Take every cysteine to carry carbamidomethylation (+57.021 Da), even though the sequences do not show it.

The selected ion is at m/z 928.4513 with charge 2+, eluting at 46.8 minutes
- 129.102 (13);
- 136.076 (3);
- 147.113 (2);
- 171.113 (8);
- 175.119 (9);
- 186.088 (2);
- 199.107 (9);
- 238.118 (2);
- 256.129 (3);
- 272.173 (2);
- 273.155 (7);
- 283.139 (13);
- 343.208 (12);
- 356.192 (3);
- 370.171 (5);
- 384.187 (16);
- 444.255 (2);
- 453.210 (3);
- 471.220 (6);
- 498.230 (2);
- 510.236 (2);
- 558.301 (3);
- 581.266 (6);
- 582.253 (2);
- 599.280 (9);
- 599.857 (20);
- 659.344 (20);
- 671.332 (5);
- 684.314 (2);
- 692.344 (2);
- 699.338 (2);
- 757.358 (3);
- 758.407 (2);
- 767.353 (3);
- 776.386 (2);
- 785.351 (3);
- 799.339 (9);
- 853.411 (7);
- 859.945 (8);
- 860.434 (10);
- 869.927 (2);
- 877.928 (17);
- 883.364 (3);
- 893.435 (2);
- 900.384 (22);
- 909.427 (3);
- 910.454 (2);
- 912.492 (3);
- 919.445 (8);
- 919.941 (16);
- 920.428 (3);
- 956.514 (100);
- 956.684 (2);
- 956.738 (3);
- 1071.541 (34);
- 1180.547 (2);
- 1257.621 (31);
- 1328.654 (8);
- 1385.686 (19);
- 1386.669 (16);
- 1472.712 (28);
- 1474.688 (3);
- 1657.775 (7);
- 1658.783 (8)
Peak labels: y1+ +R (175.119), y3+ +PA (343.208), y4+ +T (444.255), y5+ +N (558.301), y6+ +T (659.344), y7+ +V (758.407), y9+ +PT (956.514), y10+ +D (1071.541), y11+ +W (1257.621), y12+ +A (1328.654), y13+ +G (1385.686), y14+ +S (1472.712), y16+ +GQ (1657.775), y17++ +P (877.928), b2+ +TP (199.107), b3+ +G (256.129), b4+ +Q (384.187), b5+ +S (471.220), b7+ +GA (599.280), b8+ +W (785.351), b9+ +D (900.384), b3-H2O+ (238.118), b5-H2O+ (453.210), b6-H2O+ (510.236), b7-H2O+ (581.266), b7-NH3+ (582.253), b8-H2O+ (767.353), b9-NH3+ (883.364), a2+ (171.113), a4+ (356.192), a8+ (757.358), parent-H2O++ (919.445), parent-NH3++ (919.941), internal-GQ (186.088), internal-PGQ (283.139), internal-PGQS (370.171), internal-PGQSGA (498.230), y16+ iso1 (1658.783)
Possible sequences: {"TPGQSGAWDPTVTNTPAR": "99%"}
Formula: C79H122N24O28; Share of listed intensity explained: 77%; Backbone bonds with an ion: 15 of 17; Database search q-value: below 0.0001; Neutral mass: 1854.888 Da; Residues whose order the peaks leave open: P10-T11, P16-A17

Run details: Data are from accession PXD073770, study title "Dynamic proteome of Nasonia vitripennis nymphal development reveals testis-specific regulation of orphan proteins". The analysed material came from Nasonia vitripennis. The peptides result from digestion with trypsin. Acquired on Q Exactive HF.